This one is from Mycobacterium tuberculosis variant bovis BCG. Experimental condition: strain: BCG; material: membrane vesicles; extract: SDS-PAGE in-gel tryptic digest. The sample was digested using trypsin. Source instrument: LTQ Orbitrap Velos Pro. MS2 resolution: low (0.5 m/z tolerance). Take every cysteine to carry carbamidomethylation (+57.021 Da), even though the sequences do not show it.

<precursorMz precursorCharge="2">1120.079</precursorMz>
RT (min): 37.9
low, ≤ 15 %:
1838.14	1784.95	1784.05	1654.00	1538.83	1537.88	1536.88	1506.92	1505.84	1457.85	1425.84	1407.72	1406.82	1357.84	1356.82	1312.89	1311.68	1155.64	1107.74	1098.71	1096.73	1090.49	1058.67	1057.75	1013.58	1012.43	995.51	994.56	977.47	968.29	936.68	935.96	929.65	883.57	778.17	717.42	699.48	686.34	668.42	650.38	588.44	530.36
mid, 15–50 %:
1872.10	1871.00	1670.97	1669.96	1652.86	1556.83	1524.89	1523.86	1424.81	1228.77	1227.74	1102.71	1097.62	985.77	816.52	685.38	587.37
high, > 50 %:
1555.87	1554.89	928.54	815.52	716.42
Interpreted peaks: y4 = 530.36, y5 = 587.37, y5 13C = 588.44, b7-NH3 = 668.42, b7 = 685.38, b7 13C = 686.34, y6-NH3 = 699.48, y6 = 716.42, y6 13C = 717.42, y14 2+ = 778.17, y7 = 815.52, y7 13C = 816.52, b9 = 883.57, y8 = 928.54, y8 13C = 929.65, y17 2+ = 935.96, y18 2+ = 985.77, b10-H2O = 994.56, b10-NH3 = 995.51, b10 = 1012.43, b10 13C = 1013.58, y9 = 1057.75, y9 13C = 1058.67, y10-H2O = 1096.73, y10-NH3 or a11 = 1097.62, y11 = 1227.74, y11 13C = 1228.77, b13 = 1311.68, y12 = 1356.82, y12 13C = 1357.84, b14-H2O = 1406.82, b14 = 1424.81, b14 13C = 1425.84, y13 = 1457.85, b15-H2O = 1505.84, b15 = 1523.86, b15 13C = 1524.89, y14-H2O = 1536.88, y14 = 1554.89, y14 13C = 1555.87, b16 = 1652.86, b16 13C = 1654.00, y15 = 1669.96, y15 13C = 1670.97, y16 = 1784.05, y16 13C = 1784.95, b18 = 1838.14, y17 = 1871.00, y17 13C = 1872.10
Proposed sequence: VGIVSNDPTELGEIVEGQLNR
P(correct): 0.99
Not ruled out: none
PTMs: none
Elemental formula: C95H159N27O35
Theoretical neutral mass: 2238.1492 Da
Share of listed intensity explained: 88%
From protein: Molybdopterin molybdenumtransferase 1 (moeA1, P9WJQ7)
Location: 236-256
Protein's organism: Mycobacterium tuberculosis
Order not fixed by the main ion series: V1-I3, L11-G12, L19-R21